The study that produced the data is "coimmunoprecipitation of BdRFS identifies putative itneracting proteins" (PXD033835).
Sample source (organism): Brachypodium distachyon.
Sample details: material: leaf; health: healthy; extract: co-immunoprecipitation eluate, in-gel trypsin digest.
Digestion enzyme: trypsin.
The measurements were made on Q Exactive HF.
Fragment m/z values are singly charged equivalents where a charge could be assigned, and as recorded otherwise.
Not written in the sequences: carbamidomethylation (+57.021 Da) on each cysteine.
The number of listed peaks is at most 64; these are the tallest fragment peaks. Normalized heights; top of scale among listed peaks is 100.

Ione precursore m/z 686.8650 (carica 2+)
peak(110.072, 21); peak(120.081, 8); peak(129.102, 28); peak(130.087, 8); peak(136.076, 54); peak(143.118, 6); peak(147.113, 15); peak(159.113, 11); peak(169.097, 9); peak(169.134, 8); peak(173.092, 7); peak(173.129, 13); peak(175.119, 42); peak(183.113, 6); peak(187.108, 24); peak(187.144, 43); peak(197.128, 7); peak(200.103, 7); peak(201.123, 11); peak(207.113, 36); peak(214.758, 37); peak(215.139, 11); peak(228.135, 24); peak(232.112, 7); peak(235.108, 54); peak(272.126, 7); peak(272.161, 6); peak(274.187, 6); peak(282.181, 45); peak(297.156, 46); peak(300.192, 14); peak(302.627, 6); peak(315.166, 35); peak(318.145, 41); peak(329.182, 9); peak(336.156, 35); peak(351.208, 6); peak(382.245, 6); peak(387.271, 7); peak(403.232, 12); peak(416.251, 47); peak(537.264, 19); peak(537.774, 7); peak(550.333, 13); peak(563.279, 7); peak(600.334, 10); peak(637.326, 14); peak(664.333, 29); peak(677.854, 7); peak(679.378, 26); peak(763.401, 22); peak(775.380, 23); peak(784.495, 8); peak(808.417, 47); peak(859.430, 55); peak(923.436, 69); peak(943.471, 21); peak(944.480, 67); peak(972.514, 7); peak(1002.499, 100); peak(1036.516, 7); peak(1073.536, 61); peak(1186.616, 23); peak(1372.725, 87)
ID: VSLAGHEEYIVR (99%)
Elemental formula: C61H97N17O19; Theoretical neutral mass: 1371.7147 Da; Intensity explained: 40%; Protein's organism: Brachypodium distachyon; Measured neutral mass: 1371.715 Da; Order not fixed by the main ion series: G5-H6
Peak labels: 1002.50 -> y8, 1372.73 -> precursor, 1073.54 -> y9, 136.08 -> immonium Y, 808.42 -> y6, 282.18 -> b3-H2O, 175.12 -> y1, 679.38 -> y5, 187.11 -> b2, 1186.62 -> y10, 110.07 -> immonium H, 300.19 -> b3, 637.33 -> y11 2+, 550.33 -> y4, 159.11 -> a2, 169.10 -> b2-H2O, 329.18 -> int SLAG, 387.27 -> y3, 677.85 -> precursor-H2O 2+, 272.16 -> int SLA, 274.19 -> y2